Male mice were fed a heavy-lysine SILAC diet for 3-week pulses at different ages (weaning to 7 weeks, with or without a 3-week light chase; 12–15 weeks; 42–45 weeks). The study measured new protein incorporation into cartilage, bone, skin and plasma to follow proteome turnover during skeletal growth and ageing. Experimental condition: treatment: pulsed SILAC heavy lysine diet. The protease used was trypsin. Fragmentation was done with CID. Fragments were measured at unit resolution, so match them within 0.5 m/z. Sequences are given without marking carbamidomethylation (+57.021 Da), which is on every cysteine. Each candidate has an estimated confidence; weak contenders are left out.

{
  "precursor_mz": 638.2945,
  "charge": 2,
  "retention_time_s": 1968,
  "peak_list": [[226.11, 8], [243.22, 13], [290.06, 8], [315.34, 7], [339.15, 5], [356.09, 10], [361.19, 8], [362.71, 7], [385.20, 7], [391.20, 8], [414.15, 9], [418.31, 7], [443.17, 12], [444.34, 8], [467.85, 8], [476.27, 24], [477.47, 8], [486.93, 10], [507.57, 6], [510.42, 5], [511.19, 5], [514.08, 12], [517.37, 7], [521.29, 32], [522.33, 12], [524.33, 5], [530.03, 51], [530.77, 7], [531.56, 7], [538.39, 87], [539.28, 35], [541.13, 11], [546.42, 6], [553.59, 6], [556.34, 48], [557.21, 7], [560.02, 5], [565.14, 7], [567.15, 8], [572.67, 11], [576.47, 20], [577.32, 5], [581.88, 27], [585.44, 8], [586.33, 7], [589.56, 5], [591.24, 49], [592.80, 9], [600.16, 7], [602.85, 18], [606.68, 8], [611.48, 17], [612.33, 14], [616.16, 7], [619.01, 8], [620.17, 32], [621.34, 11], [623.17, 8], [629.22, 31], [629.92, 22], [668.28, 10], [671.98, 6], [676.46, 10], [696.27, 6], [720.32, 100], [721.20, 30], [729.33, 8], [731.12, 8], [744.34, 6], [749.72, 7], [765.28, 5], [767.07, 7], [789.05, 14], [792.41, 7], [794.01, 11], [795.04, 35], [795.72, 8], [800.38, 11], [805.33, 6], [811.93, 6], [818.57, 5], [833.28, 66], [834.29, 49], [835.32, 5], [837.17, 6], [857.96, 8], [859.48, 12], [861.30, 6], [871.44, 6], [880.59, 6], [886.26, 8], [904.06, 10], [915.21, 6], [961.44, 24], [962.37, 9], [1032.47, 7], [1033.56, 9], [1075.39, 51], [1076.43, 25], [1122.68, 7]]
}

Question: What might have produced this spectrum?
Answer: SINQLEDDADR - almost certain, 99%

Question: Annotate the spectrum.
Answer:
  361.19 y3
  476.27 y4
  591.24 y5
  720.32 y6
  833.28 y7
  961.44 y8
  1075.39 y9
  538.39 y9^2
  443.17 b4
  556.34 b5
  800.38 b7
  668.28 b6-17
  629.22 precursor-18^2
  477.47 y4 M+1
  557.21 b5 M+1
  721.20 y6 M+1
  962.37 y8 M+1
  1076.43 y9 M+1

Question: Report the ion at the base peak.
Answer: m/z 720.32 is due to y6, that is, the last 6 residues (EDDADR), charge 1+.